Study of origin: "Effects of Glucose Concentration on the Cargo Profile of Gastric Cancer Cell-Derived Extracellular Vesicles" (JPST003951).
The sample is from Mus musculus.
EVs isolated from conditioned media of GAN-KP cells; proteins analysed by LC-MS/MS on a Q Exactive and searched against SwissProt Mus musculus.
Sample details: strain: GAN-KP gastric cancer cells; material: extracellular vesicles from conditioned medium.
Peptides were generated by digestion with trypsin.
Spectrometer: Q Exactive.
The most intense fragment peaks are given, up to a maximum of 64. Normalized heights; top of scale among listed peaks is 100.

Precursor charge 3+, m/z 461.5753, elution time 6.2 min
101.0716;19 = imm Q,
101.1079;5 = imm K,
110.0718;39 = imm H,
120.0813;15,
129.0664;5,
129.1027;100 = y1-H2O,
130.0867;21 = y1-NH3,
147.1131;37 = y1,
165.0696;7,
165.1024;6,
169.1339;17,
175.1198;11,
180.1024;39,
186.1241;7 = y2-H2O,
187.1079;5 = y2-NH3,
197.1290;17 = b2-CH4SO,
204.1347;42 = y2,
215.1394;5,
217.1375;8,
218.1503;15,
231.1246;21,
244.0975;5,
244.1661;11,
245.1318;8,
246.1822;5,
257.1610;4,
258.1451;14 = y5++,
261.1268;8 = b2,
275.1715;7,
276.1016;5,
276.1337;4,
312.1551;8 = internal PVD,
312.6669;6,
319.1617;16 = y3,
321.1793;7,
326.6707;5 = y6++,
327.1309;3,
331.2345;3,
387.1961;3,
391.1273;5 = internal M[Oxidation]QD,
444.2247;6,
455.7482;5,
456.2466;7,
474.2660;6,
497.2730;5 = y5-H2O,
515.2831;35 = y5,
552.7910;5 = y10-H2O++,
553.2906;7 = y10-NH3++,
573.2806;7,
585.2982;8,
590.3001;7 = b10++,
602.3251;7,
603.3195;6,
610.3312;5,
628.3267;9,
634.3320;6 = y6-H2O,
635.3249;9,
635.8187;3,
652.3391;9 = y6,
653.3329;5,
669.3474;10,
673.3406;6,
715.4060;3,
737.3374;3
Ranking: {"IM[Oxidation]QDVKHPVDGK": "99%"}
Molecular formula: C59H99N17O19S
Species: Mus musculus
Measured neutral mass: 1381.704 Da
Order not fixed by the main ion series: I1-M2, Q3-K6, P8-V9